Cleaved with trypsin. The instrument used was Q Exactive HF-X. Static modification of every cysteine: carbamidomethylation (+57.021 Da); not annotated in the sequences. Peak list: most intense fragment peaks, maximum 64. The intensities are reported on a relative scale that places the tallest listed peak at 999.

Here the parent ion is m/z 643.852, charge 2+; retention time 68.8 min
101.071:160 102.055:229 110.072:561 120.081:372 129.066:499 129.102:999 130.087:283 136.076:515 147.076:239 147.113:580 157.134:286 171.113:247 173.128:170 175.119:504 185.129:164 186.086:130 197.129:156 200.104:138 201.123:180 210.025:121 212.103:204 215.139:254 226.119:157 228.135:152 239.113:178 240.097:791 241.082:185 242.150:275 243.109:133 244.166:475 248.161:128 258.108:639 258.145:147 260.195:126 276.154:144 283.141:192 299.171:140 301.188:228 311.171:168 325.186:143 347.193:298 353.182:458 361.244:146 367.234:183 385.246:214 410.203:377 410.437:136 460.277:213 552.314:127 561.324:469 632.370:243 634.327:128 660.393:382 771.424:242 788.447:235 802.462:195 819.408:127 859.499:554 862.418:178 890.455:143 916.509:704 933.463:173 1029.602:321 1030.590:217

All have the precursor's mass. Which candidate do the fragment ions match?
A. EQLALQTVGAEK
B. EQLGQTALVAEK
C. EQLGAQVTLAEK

Answer: C
Match counts for b and y ions: 6 for A, 7 for B and 10 for C.

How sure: 0.99
Ions assigned: {"y1-H2O": 129.10, "b2-H2O": 240.10, "y9": 916.51, "b2": 258.11, "y1": 147.11, "internal GA": 129.07, "y5": 561.32, "b3-H2O": 353.18, "y6": 660.39, "b4-H2O": 410.20, "y10": 1029.60, "y3": 347.19, "internal LA-CO": 157.13, "y1-NH3": 130.09, "internal QL": 242.15, "internal TL": 215.14, "internal LG": 171.11, "y7-NH3": 771.42, "y7": 788.45, "a1": 102.06, "internal VTLA": 385.25, "y4": 460.28, "b2-NH3": 241.08, "internal VT": 201.12, "internal VT-CO": 173.13, "internal LA": 185.13, "Q immonium": 101.07, "internal TL-H2O": 197.13, "internal QV": 228.14, "y2-H2O": 258.15, "y2": 276.15, "internal QLG": 299.17, "internal AQ": 200.10}